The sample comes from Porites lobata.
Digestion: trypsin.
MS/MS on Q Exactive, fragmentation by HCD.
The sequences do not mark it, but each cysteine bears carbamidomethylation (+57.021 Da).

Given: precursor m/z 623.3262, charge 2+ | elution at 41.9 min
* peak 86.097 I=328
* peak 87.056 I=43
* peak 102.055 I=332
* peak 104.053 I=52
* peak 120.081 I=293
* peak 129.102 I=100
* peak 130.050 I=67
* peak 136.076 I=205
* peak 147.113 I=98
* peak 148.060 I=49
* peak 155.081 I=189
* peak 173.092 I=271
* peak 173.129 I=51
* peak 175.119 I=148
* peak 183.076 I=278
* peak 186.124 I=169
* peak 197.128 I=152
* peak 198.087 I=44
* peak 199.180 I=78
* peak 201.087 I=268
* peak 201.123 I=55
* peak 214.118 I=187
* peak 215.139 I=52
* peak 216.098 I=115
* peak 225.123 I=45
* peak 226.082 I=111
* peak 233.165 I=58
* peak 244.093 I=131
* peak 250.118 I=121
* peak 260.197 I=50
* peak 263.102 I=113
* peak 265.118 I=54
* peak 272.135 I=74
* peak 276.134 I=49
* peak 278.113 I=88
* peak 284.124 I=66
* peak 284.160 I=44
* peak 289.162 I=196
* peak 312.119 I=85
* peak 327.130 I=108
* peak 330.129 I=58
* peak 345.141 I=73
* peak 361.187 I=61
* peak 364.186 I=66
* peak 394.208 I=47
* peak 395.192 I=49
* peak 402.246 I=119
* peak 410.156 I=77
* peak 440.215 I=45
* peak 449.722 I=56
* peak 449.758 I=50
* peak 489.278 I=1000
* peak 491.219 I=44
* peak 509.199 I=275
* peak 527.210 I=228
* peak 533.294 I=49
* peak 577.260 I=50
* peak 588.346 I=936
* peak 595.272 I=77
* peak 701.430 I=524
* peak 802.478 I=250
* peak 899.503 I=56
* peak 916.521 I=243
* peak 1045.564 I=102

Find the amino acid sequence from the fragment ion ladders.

Neutral mass 1244.638 Da (precursor m/z 623.3262, 2+).

y-ion series, C-terminus onward, starting at 19.018 (water plus a proton):
y1 175.119: +156.101 = R
y2 289.162: +114.043 = N
y3 402.246: +113.084 = L/I
y4 489.278: +87.032 = S
y5 588.346: +99.068 = V
y6 701.430: +113.084 = L/I
y7 802.478: +101.048 = T
y8 916.521: +114.043 = N
y9 1045.564: +129.043 = E
Going from the last y ion to the whole peptide (MH+): 200.08 = tentatively A + E, order unknown

The b series is read from the N-terminus and starts from a proton (1.007):
b2 201.087: +200.080 = tentatively A + E, order unknown
b3 330.129: +129.042 = E

Together the steps give [gap 200.080]ENTLVSLNR, with each open stretch written as its mass. Read L as L or I.

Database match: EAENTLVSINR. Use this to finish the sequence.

The gap of 200.080 is EA, calculated 200.080.
Total: 1244.636 Da calculated, 1244.638 Da from the precursor.

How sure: very high
Fragment ions: 86.097 imm L/I, 87.056 imm N, 102.055 a1, 173.092 a2, 173.129 internal SI-CO, 175.119 y1, 183.076 b2-H2O, 197.128 internal TL-H2O, 198.087 internal NT-H2O, 201.087 b2, 201.123 internal SI, 215.139 internal TL, 216.098 internal NT, 226.082 internal EN-H2O, 244.093 internal EN, 272.135 y2-NH3, 289.162 y2, 312.119 b3-H2O, 327.130 internal ENT-H2O, 330.129 b3, 345.141 internal ENT, 402.246 y3, 449.758 y8-H2O(2+), 489.278 y4, 527.210 b5-H2O, 588.346 y5, 701.430 y6, 802.478 y7, 899.503 y8-NH3, 916.521 y8, 1045.564 y9